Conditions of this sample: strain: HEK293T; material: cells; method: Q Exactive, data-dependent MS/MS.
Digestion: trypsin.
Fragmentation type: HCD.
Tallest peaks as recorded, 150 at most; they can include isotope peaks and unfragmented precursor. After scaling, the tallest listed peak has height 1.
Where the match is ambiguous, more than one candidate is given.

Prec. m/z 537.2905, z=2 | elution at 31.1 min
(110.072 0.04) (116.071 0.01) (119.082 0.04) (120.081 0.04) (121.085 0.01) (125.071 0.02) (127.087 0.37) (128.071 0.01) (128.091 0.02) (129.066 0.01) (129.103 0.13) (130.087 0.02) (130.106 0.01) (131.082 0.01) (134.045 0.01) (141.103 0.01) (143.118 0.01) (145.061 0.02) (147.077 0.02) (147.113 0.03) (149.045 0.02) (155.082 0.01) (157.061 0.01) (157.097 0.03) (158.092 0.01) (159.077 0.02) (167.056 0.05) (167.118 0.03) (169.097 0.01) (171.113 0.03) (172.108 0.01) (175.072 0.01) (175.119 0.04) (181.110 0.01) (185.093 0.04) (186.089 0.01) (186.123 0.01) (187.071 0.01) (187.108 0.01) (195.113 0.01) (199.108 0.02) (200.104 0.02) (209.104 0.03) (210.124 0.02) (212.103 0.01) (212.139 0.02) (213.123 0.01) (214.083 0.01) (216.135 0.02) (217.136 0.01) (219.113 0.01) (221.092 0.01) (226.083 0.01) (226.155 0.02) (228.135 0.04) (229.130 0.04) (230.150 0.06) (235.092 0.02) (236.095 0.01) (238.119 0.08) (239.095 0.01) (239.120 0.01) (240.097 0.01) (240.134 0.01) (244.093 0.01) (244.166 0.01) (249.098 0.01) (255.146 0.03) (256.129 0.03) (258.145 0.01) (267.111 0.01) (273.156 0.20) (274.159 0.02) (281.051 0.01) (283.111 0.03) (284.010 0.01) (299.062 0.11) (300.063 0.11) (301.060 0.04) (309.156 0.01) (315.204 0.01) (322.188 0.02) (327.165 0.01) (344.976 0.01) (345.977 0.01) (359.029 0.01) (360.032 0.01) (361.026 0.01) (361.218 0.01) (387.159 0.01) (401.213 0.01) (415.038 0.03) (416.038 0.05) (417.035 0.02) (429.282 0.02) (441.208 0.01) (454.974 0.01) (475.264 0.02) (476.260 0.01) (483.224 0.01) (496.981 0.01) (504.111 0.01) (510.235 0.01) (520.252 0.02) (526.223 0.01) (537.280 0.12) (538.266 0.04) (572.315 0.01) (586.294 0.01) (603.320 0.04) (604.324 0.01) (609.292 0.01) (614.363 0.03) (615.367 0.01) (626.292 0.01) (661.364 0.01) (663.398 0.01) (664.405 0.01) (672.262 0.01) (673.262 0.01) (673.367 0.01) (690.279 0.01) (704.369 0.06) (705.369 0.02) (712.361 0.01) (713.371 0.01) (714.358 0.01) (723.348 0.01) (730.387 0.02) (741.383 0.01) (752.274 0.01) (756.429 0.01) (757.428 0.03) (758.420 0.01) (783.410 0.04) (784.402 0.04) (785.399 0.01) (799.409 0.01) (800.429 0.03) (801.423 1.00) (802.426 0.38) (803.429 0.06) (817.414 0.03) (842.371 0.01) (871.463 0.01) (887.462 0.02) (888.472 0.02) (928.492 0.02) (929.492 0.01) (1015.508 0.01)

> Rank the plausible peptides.
(carb)-TKPTQNSVR
Est. probability: 99%
Close rivals: none close

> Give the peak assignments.
801.42 → y7
802.43 → y7 13C
273.16 → b2
704.37 → y6
803.43 → y7 13C2
175.12 → y1
783.41 → y7-18
784.40 → y7-17
603.32 → y5
229.13 → y4-18^2
256.13 → b2-17
255.15 → b2-18
171.11 → int(PT-28)
475.26 → y4
274.16 → b2 13C
199.11 → int(PT)
705.37 → y6 13C
145.06 → b1
226.16 → int(KP)
309.16 → int(PTQ-18)
327.17 → int(PTQ)
785.40 → y7-17 13C
441.21 → int(PTQN)
401.21 → y7^2
361.22 → y3
604.32 → y5 13C
169.10 → int(SV-18)
158.09 → y1-17
586.29 → y5-17
187.11 → int(SV)